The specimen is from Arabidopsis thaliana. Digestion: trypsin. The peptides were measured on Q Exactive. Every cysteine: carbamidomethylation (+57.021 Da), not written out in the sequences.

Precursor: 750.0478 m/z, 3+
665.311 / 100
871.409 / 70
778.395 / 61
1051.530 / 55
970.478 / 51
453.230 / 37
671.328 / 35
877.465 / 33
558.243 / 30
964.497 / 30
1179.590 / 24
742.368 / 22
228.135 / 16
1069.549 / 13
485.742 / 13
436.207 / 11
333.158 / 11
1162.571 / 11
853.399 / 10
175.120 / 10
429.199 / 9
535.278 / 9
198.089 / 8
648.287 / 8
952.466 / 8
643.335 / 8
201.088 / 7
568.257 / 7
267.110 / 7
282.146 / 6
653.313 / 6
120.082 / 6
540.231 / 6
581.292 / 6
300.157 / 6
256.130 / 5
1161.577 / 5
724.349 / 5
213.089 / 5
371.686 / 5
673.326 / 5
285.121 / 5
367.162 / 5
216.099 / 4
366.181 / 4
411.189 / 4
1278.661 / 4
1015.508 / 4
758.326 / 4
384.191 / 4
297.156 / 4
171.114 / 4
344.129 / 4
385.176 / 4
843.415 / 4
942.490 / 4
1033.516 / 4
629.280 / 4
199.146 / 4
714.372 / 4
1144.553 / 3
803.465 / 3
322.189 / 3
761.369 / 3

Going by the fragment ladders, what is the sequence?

The precursor appears at m/z 750.0478 with charge 3+; its neutral mass is 2247.122 Da.

Series: y; read from: C-terminus; start: water plus a proton (19.018):
y1 175.120: +156.102 = R
y2 322.189: +147.069 = F
y3 453.230: +131.041 = M
y4 568.257: +115.027 = D
y5 665.311: +97.054 = P
y6 778.395: +113.084 = L/I
y7 877.465: +99.070 = V
y8 964.497: +87.032 = S
y9 1051.530: +87.033 = S
y10 1179.590: +128.060 = Q
y11 1278.661: +99.071 = V
MH+ minus the last y ion: 969.47 = a gap, not read here

b series (read from the N-terminus; start 1.007, a proton):
b 300.157: +299.150 = a gap that may be L/I + W (this step gives no order)
b 429.199: +129.042 = E
b 558.243: +129.044 = E
b 671.328: +113.085 = L/I
b 742.368: +71.040 = A
b 871.409: +129.041 = E
b 970.478: +99.069 = V
b 1069.549: +99.071 = V

Sequence with mass gaps: (299.150 Da)EELAEVVQSSVLPDMFR. L is written for L/I.

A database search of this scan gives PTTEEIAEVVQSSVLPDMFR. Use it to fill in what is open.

299.150 = PTT (calculated 299.148)
Calculated mass 2247.109 Da; observed 2247.122 Da.

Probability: 99%
What each peak is: {"665.311": "y5", "871.409": "b8", "778.395": "y6", "1051.530": "y9", "970.478": "b9", "453.230": "y3", "671.328": "b6", "877.465": "y7", "558.243": "b5", "964.497": "y8", "1179.590": "y10", "742.368": "b7", "228.135": "int VQ", "1069.549": "b10", "436.207": "y3-NH3", "333.158": "y5²⁺", "1162.571": "y10-NH3", "853.399": "b8-H2O", "175.120": "y1", "429.199": "b4", "198.089": "int QS-H2O", "648.287": "y5-NH3", "952.466": "b9-H2O", "643.335": "a6", "201.088": "int AE", "568.257": "y4", "282.146": "b3-H2O", "653.313": "b6-H2O", "120.082": "F immonium", "540.231": "b5-H2O", "581.292": "y10-H2O²⁺", "300.157": "b3", "1161.577": "y10-H2O", "724.349": "b7-H2O", "213.089": "int PD", "216.099": "int QS", "411.189": "b4-H2O", "1278.661": "y11", "171.114": "a2", "344.129": "int PDM", "843.415": "a8", "1033.516": "y9-H2O", "199.146": "int VV", "714.372": "a7", "322.189": "y2", "761.369": "y6-NH3"}